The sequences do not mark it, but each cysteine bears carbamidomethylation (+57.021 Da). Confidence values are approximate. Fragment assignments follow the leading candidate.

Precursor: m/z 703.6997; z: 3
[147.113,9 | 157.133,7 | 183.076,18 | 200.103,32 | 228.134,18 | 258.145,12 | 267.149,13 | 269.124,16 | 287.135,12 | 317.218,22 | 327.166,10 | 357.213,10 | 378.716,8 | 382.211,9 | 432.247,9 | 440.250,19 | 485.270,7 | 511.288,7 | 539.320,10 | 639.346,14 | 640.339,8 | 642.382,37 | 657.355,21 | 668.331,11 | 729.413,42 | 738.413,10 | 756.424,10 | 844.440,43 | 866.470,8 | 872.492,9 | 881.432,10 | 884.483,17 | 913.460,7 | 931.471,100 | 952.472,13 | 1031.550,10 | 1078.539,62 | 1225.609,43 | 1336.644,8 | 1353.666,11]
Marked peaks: y1 = 147.113 | y3 = 317.218 | y4 = 432.247 | y6 = 642.382 | y7 = 729.413 | y8 = 844.440 | y9 = 931.471 | y10 = 1078.539 | y11 = 1225.609 | y12 = 1353.666 | b2 = 200.103 | b3 = 287.135 | b7 = 657.355 | b8 = 756.424 | b9 = 884.483 | b10 = 1031.550 | y9-H2O = 913.460 | y12-NH3 = 1336.644 | y12-H2O²⁺ = 668.331 | b2-NH3 = 183.076 | b3-H2O = 269.124 | b4-H2O = 382.211 | b7-H2O = 639.346 | b8-H2O = 738.413 | b9-H2O = 866.470 | int(VQ) = 228.134 | int(ISG) = 258.145 | int(SGLV) = 357.213
Shortlist:
1. AQSISGLVQFFSDSPLDGLK | 99%
Elemental formula: C95H149N23O31
Precursor mass error: -0.8 ppm
Matched intensity: 84%
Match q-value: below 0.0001
Observed mass: 2108.077 Da
Order taken from the database: A1-Q2, I4-L7, P15-L16, G18-L19

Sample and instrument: Recorded for this sample: organism: Synechococcus; treatment: cyanophage infection. The peptides come from proteins digested with trypsin. Instrument used: Q Exactive. Fragmentation used: HCD.